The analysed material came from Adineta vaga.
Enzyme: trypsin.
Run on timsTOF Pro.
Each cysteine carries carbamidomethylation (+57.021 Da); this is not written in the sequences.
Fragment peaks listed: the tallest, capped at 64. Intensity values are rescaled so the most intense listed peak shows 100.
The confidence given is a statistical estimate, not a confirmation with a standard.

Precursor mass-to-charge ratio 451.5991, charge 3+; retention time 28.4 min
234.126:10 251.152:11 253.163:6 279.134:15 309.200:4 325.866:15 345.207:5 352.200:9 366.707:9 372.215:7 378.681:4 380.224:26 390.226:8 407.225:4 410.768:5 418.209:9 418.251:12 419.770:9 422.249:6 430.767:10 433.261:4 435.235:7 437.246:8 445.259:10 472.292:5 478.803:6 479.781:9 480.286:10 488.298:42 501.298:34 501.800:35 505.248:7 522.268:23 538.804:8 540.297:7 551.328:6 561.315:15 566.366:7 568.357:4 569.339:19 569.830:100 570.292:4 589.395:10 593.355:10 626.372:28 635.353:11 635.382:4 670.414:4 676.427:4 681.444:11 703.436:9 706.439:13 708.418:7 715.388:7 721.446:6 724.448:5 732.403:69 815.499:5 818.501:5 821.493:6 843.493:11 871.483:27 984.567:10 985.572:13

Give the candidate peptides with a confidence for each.
TLHIRPISRPY
Match confidence: very high, 99%
Next best: -

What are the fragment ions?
[(251.152, "int(LH)"), (279.134, "y2"), (352.200, "b3"), (366.707, "y6++"), (380.224, "y9+++"), (418.209, "y3-NH3"), (435.235, "y3"), (501.298, "y8++"), (501.800, "y8++ isotope"), (505.248, "y4-NH3"), (522.268, "y4"), (551.328, "int(PISRP)"), (561.315, "y9-NH3++"), (569.830, "y9++"), (626.372, "y10++"), (635.353, "y5"), (715.388, "y6-NH3"), (732.403, "y6"), (871.483, "y7-NH3"), (984.567, "y8-NH3")]